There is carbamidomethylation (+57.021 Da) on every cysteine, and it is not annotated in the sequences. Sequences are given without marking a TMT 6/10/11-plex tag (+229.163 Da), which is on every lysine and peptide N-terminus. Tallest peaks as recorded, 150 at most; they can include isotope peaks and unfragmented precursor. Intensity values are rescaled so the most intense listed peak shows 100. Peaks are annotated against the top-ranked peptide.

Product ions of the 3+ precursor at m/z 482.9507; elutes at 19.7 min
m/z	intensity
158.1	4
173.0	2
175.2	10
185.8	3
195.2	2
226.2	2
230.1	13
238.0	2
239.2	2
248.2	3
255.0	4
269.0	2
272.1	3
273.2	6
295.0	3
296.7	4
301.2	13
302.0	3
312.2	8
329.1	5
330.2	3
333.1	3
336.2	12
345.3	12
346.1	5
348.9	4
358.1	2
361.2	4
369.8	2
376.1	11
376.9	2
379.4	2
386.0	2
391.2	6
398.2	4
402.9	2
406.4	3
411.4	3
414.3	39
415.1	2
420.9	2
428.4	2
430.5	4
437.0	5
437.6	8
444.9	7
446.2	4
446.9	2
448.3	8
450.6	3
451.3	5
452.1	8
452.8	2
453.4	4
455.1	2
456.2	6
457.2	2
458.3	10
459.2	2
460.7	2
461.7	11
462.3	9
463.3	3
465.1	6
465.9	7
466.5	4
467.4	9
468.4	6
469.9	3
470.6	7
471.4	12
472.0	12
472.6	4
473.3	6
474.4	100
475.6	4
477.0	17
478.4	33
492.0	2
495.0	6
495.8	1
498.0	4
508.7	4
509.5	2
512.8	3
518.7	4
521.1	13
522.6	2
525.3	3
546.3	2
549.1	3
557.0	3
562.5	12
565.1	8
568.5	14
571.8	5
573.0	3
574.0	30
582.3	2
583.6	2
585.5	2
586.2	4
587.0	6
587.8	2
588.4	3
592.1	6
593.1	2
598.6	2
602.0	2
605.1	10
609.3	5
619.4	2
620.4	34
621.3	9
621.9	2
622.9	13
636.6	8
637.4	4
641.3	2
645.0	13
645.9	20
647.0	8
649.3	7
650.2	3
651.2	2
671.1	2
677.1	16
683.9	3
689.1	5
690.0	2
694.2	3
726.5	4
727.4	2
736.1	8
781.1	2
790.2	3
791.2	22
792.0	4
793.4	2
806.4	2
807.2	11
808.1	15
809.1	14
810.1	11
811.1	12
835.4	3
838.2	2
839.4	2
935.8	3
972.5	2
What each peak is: 175.2: y1, 301.2: b1, 361.2: y3, 398.2: b2, 458.3: y4, 459.2: y4 13C, 467.4: a3, 574.0: y11++
Best candidate: APPPGPSRPSVR, confident
Mods: only the fixed ones
Chemical formula: C61[13C]4H108N19[15N]O17
Matched intensity: 8%
Bonds covered: 5 of 11
Source protein: Splicing regulator ARVCF (Arvcf, P98203)
Position in protein: 934-945
Organism: Mus musculus

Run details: The sample was obtained from Mus musculus. The protease used was trypsin. The method of fragmentation was CID. Low-resolution MS/MS; allow 0.5 m/z on fragment masses.